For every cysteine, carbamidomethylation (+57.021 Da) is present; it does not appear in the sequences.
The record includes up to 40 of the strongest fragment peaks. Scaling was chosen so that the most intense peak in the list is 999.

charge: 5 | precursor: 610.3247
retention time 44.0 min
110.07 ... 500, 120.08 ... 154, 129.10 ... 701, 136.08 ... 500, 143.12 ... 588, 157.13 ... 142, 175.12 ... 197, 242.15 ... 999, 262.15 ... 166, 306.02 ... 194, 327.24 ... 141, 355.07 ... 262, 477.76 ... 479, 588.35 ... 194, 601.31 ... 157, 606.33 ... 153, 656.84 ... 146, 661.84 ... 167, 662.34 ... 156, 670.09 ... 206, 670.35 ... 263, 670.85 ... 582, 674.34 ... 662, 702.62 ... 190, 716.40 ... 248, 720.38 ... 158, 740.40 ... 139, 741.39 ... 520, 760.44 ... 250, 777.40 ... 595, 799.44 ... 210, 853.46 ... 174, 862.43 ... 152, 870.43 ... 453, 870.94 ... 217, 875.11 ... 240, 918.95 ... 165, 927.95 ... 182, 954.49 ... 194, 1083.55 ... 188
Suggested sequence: AGLLAGDRLVEVNGENVEKETHQQVVSR - 90%
Molecular formula: C128H215N41O45
Monoisotopic mass: 3046.5796 Da
Bonds covered: 13 of 27
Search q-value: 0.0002
From protein: Na(+)/H(+) exchange regulatory cofactor NHE-RF1 (NHERF1, O14745)
Residues: 51-78
Observed mass: 3046.587 Da
Stretches of unproven order: A1-L3, L4-N13, G14-E15, Q24-V26
Labelled peaks: {"immonium H": 110.07, "y1": 175.12, "b3": 242.15, "y2": 262.15, "y8²⁺": 477.76, "y5": 588.35, "y10²⁺": 606.33, "y11-H2O²⁺": 661.84, "y11-NH3²⁺": 662.34, "y11²⁺": 670.85, "y6": 716.40, "y12²⁺": 720.38, "y13²⁺": 777.40, "y7": 853.46, "y15²⁺": 870.43, "y16-NH3²⁺": 918.95, "y9": 1083.55}

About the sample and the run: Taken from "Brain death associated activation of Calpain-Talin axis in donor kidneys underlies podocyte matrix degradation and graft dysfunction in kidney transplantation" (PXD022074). Species: Homo sapiens. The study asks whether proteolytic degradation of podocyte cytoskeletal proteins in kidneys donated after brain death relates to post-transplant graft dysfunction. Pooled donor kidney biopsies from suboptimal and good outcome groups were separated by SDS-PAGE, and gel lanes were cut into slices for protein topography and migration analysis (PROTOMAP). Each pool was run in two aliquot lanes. Experimental condition: run type: fraction series; material: kidney cortex biopsy, pooled; fraction: gel slice 14. The protein sample was treated with trypsin for digestion. Analysis was carried out on Q Exactive HF.